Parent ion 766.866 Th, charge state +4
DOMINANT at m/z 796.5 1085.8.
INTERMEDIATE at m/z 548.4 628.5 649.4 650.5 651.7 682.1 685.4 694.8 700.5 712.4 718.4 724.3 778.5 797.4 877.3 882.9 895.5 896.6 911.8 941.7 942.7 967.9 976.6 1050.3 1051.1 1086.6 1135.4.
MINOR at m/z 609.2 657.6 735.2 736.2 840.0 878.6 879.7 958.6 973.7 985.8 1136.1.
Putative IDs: {"SSGNERPAQSSDVSHTLESEAVFTQSSVK": 0.90}
PTMs: none
Monoisotopic mass: 3063.4381 Da
Explained intensity: 59%
Stretches of unproven order: S1-E18, Q25-K29
Fragment annotation: 1085.8 = b21++, 796.5 = y7, 1135.4 = b22++, 724.3 = b21+++, 797.4 = y7 M+1, 1050.3 = b20++, 649.4 = y6, 895.5 = y8, 778.5 = y7-H2O, 976.6 = b19-H2O++, 650.5 = y6 M+1, 628.5 = b18+++, 700.5 = b20+++ or a7, 548.4 = y5, 840.0 = b24+++, 985.8 = b19++, 657.6 = b19+++, 973.7 = b28+++ or y18-H2O++

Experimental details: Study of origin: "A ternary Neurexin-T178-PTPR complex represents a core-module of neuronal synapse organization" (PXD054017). Species listed for the study: Mus musculus and Rattus norvegicus. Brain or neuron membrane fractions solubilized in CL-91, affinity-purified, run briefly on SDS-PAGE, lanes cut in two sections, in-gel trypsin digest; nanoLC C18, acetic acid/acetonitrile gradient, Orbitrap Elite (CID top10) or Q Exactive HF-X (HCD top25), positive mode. Experimental condition: material: brain membrane fraction; treatment: affinity purification with anti-GBRG2; method: Orbitrap Elite, CID top10. The digesting enzyme was trypsin. MS2 resolution: low (0.5 m/z tolerance).